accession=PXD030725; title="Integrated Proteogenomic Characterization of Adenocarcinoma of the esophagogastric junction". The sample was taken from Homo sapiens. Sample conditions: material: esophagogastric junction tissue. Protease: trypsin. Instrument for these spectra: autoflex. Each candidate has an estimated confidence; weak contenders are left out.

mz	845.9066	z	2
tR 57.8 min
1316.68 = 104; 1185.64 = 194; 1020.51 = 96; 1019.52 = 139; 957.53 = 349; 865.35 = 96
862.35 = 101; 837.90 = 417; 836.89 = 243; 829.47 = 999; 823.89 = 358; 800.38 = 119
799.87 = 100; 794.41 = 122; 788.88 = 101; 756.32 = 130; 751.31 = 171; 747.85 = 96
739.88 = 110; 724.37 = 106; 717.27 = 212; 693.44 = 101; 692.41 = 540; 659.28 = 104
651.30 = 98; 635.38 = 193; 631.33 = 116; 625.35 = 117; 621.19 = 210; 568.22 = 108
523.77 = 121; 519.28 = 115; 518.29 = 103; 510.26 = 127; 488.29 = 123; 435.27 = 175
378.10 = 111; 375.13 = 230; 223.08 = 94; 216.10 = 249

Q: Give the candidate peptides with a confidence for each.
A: {"(cam)-GEMMDLQHGSLFLR": 0.85, "anything else": 0.15}

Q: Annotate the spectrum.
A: y3+ = 435.27, y5+ = 635.38, y6+ = 692.41, y7+ = 829.47, y8+ = 957.53, y10+ = 1185.64, y11+ = 1316.68, y12++ = 724.37, y13++ = 788.88, b3+ = 375.13, b5+ = 621.19, b7+ = 862.35, a2+ = 216.10, parent-H2O++ = 836.89

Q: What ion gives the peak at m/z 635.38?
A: m/z 635.38 is identified as y5+, representing the last 5 residues (SLFLR), charge 1+.